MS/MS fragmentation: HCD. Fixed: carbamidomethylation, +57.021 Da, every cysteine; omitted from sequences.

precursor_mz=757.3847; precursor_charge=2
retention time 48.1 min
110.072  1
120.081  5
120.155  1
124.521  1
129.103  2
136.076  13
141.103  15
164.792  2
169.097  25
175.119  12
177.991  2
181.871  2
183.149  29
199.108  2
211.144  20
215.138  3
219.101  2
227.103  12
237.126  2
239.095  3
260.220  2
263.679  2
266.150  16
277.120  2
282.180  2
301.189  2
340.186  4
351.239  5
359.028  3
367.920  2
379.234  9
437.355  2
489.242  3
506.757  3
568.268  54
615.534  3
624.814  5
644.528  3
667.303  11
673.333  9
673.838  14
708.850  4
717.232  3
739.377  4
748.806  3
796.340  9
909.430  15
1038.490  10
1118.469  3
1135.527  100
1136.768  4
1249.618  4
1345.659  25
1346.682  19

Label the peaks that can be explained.
175.119: y1 +R, 667.303: y5, 796.340: y6 +E, 909.430: y7 +L, 1038.490: y8 +E, 1135.527: y9 +P, 568.268: y9++, 624.814: y10++ +L, 1345.659: y11 +P, 673.333: y11++, 708.850: y12++ +A, 169.097: b2 +PA, 266.150: b3 +P, 379.234: b4 +L, 141.103: a2, 351.239: a4, 183.149: internal PL-CO, 199.108: internal PE-CO, 211.144: internal PL, 227.103: internal PE, 277.120: internal EF, 282.180: internal APL, 340.186: internal LPE, 120.081: F immonium, 673.838: y11++ isotope

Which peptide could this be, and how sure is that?
PAPLPELEFESER, 99%

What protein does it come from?
Monocarboxylate transporter 8 (SLC16A2, P36021), residues 61 to 73.

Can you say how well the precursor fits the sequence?
The theoretical value, m/z 757.3803, yields a relative error of +5.8 ppm.